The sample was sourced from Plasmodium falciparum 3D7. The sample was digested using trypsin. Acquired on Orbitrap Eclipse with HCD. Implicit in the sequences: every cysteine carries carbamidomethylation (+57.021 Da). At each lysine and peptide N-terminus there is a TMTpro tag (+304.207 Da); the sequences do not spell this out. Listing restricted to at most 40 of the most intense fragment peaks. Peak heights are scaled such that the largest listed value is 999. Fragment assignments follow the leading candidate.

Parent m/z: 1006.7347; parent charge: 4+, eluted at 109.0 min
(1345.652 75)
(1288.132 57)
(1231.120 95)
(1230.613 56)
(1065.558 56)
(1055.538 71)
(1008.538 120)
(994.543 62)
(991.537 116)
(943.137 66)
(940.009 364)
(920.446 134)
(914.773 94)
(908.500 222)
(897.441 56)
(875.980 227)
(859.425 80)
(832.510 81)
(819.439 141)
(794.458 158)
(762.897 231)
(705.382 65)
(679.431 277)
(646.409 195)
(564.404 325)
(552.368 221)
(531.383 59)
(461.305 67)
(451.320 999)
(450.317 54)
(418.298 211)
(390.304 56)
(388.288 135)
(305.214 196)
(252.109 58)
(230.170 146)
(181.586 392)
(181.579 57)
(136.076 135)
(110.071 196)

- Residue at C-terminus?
  Lysine [K].

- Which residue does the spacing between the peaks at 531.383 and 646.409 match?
  Gap of 115.026 observed, consistent with residue mass 115.027 for aspartate (D).

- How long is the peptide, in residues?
  The peptide is 28 residues long.

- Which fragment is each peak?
  y1 at 451.320, y2 at 564.404, y3 at 679.431, y4 at 794.458, y5 at 908.500, y6 at 1055.538, b1 at 418.298, b2 at 531.383, b3 at 646.409, b5 at 832.510, b9++ at 705.382, b10++ at 762.897, b11++ at 819.439, b12++ at 875.980, b13++ at 940.009, b14++ at 1008.538, b15++ at 1065.558, b18++ at 1230.613, b19++ at 1288.132, y6-CH4SO at 991.537, a1 at 390.304, HN internal at 252.109, imm H at 110.071, imm Y at 136.076, intact tag at 305.214, b18++ iso1 at 1231.120

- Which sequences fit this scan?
  LIDSVYEERDIIQHNTNDDNS(ph)LM(ox)NDDIK
Match confidence: almost certain, 98%
Not ruled out: none in contention

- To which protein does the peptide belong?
  Vacuolar fusion protein MON1, putative (PF3D7_1352800, Q8IDH2), residues 31 to 58.

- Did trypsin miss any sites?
  1 skipped, after R9.

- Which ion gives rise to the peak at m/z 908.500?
  Identity of m/z 908.500: y5 - the last 5 residues (NDDIK), charge 1+.